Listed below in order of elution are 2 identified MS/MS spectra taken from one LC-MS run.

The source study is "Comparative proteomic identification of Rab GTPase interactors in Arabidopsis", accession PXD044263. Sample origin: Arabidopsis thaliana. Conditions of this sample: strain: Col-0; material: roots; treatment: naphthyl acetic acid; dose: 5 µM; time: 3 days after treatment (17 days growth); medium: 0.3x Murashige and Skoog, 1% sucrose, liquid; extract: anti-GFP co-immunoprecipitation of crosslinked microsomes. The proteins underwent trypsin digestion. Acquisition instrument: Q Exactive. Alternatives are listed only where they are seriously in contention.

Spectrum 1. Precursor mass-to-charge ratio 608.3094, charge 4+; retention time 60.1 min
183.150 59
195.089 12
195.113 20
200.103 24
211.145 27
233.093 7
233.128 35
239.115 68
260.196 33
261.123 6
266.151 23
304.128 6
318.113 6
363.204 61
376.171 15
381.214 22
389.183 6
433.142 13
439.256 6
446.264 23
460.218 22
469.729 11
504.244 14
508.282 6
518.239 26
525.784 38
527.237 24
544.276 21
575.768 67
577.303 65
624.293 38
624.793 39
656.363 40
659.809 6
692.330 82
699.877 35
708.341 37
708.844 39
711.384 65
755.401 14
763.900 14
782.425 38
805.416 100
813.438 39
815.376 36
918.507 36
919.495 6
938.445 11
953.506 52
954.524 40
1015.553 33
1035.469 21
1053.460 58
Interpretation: THHGKDYVDPPPAPLLDMGELK
How sure: confident
Could also be: none
Mass error: +1.5 ppm
Observed mass: 2429.208 Da
Fragment ions: int PL-CO (183.150); int HG (195.089); int PP (195.113); int PL (211.145); b2 (239.115); y2 (260.196); int PPA (266.151); int MGE (318.113); int PPPA (363.204); b3 (376.171); int DMGE (433.142); int PLLD (439.256); y4 (446.264); b8++ (469.729); y9++ (508.282); b9-H2O++ (518.239); b9++ (527.237); b10++ (575.768); y5 (577.303); b11++ (624.293); b11++ iso1 (624.793); y6 (692.330); b13++ (708.341); b13++ iso1 (708.844); y7 (805.416); y8 (918.507); b8 (938.445); y9 (1015.553); b9-H2O (1035.469); b9 (1053.460)

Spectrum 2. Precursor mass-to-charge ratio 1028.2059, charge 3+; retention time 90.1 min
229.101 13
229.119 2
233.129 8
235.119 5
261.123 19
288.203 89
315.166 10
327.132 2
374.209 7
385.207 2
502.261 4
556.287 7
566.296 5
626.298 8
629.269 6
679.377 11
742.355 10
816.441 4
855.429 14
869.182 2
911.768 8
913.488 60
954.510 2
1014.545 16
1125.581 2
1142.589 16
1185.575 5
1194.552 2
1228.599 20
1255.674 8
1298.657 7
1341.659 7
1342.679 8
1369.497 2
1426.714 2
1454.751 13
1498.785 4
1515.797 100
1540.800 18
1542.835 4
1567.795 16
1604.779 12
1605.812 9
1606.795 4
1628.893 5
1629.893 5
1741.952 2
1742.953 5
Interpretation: GVLDQTVGEGTHFLIPYLQTPHIYDIR
How sure: confident
Could also be: none
Mass error: +1.1 ppm
Observed mass: 3081.596 Da
Fragment ions: int LD (229.119); int PY-CO (233.129); int PH (235.119); int PY (261.123); y2 (288.203); int IPY (374.209); b4 (385.207); y4 (566.296); y5 (679.377); y6 (816.441); y7 (913.488); y8 (1014.545); y9-NH3 (1125.581); y9 (1142.589); b12 (1194.552); y10 (1255.674); b13 (1341.659); b14 (1454.751); y12-NH3 (1498.785); y12 (1515.797); b15 (1567.795); y13 (1628.893); y13 iso1 (1629.893); y14 (1741.952)